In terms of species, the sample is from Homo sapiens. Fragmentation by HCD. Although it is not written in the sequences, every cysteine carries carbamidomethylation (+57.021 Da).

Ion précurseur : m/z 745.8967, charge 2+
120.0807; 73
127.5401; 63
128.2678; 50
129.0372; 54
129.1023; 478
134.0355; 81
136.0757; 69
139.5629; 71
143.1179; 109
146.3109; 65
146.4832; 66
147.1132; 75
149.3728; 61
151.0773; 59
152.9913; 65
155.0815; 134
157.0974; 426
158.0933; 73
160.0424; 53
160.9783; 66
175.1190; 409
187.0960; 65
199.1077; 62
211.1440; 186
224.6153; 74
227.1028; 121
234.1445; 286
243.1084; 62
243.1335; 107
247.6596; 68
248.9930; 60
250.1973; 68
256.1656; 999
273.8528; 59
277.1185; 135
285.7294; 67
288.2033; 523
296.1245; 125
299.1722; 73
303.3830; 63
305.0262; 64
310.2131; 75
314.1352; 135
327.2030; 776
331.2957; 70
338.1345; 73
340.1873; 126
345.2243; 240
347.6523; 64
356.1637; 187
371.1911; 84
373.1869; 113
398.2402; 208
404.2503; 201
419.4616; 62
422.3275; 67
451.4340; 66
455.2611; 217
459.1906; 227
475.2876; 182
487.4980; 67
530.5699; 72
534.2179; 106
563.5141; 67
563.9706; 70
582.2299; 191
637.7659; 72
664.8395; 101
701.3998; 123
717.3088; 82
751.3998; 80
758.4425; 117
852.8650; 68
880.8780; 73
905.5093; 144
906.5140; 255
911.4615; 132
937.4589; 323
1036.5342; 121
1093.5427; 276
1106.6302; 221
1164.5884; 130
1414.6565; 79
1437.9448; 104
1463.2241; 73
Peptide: [Carbamyl]-IVAAGVGEFEAGISK (0.99)
Modifications: carbamylation on the N-terminus
Molecular formula: C66H107N17O22
Monoisotopic mass: 1489.7777 Da
Precursor error: +0.8 ppm
Matched intensity: 41%
Marked peaks:
ion	m/z
imm(F)	120.08
a_1	129.10
y_1	147.11
b_1	157.10
y_2	234.14
b_2	256.17
int VAAG	299.17
b_3	327.20
int EAGI	371.19
b_4	398.24
y_4	404.25
b_5	455.26
y_5	475.29
y_7	751.40
y_9	937.46
y_10	1036.53
y_11	1093.54
y_12	1164.59